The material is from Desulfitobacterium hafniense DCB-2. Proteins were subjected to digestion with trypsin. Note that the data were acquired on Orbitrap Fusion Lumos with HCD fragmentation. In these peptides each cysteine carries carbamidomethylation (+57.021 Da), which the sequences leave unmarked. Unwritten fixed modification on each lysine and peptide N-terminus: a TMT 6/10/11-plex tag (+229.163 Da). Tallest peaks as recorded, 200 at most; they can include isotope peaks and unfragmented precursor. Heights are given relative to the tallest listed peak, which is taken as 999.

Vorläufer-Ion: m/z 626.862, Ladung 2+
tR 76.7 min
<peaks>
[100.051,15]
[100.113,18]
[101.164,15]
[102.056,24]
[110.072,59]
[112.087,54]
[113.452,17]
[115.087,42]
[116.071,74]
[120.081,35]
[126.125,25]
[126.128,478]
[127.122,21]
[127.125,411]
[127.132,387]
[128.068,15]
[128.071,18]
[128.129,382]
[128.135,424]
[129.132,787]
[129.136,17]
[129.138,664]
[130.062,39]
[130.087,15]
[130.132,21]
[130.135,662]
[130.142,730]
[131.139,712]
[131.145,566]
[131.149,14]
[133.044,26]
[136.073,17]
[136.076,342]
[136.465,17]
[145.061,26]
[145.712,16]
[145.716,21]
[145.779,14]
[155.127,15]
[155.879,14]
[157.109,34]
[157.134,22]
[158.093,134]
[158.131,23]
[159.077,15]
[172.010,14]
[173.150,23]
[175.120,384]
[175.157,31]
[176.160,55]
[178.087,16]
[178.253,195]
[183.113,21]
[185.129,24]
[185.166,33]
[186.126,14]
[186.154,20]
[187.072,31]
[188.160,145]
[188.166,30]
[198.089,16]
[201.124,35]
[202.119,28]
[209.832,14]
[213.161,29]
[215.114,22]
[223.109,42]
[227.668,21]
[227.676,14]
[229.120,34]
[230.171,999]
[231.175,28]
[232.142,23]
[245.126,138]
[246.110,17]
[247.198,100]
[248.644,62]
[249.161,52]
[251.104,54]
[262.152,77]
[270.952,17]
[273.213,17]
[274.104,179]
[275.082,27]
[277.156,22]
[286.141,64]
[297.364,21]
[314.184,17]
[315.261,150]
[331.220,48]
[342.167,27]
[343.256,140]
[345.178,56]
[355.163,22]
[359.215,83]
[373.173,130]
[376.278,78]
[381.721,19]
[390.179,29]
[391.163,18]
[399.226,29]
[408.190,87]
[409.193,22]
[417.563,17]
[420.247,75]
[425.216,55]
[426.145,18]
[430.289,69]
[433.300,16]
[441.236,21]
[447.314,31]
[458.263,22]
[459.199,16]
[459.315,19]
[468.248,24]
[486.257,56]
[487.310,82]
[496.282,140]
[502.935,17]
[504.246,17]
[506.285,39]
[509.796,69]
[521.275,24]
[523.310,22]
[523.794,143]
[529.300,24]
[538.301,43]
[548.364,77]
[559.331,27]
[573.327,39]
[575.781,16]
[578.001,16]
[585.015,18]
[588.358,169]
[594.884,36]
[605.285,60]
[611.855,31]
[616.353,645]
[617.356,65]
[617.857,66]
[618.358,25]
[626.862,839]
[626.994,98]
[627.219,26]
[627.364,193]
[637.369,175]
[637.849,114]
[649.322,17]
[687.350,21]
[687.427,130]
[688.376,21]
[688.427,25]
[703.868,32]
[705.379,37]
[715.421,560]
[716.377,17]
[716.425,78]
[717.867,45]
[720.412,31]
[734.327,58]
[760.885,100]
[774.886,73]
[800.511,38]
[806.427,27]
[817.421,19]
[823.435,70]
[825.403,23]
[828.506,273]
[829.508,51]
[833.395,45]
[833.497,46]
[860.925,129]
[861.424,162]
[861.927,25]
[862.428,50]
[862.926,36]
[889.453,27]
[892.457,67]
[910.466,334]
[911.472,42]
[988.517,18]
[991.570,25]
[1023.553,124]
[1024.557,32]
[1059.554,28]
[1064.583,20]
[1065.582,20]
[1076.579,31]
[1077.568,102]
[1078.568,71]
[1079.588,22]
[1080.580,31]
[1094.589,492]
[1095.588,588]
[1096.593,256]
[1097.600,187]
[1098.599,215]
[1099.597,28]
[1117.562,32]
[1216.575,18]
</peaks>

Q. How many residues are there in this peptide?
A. It has 9 residues.

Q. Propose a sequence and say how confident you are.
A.
#1 ISGEVLYSR, 99%

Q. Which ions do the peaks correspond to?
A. 230.17 [whole tag] | 626.86 [precursor++] | 129.13 [tag reporter] | 130.14 [tag reporter] | 131.14 [tag reporter] | 129.14 [tag reporter] | 130.14 [tag reporter] | 616.35 [b(4)] | 131.15 [tag reporter] | 715.42 [b(5)] | 126.13 [tag reporter] | 128.14 [tag reporter] | 127.13 [tag reporter] | 127.13 [tag reporter] | 175.12 [y(1)] | 128.13 [tag reporter] | 136.08 [immonium Y] | 910.47 [y(8)] | 828.51 [b(6)] | 627.36 [precursor++ iso1] | 274.10 [SGE internal] | 637.37 [y(5)] | 588.36 [a(4)] | 315.26 [a(1)] | 343.26 [b(1)] | 245.13 [y(2)-NH3] | 158.09 [y(1)-NH3] | 373.17 [SGEV internal] | 687.43 [a(5)] | 408.19 [y(3)-NH3] | 487.31 [b(3)] | 716.43 [b(5) iso1] | 262.15 [y(2)] | 823.44 [y(7)] | 430.29 [b(2)] | 892.46 [y(8)-H2O] | 617.86 [precursor-H2O++] | 617.36 [b(4) iso1] | 286.14 [GEV internal] | 425.22 [y(3)] | 112.09 [immonium R-NH3] | 829.51 [b(6) iso1] | 538.30 [y(4)] | 911.47 [y(8) iso1] | 800.51 [a(6)] | 157.11 [y(1)-H2O] | 399.23 [GEVL internal] | 231.18 [whole tag iso1] | 688.43 [a(5) iso1] | 991.57 [b(7)] | 618.36 [precursor-H2O++ iso1] | 126.13 [tag reporter] | 521.28 [y(4)-NH3] | 102.06 [immonium E] | 409.19 [y(3)-NH3 iso1] | 127.12 [tag reporter] | 130.13 [tag reporter] | 459.32 [a(3)] | 129.14 [tag reporter] | 131.15 [tag reporter]

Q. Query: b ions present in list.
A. b1, b2, b3, b4, b5, b6 and b7.

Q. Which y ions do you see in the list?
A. y1, y2, y3, y4, y5, y7 and y8.

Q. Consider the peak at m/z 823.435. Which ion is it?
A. m/z 823.435 is labelled y(7), which refers to the last 7 residues (GEVLYSR), charge 1+.

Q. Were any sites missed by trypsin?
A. No missed sites.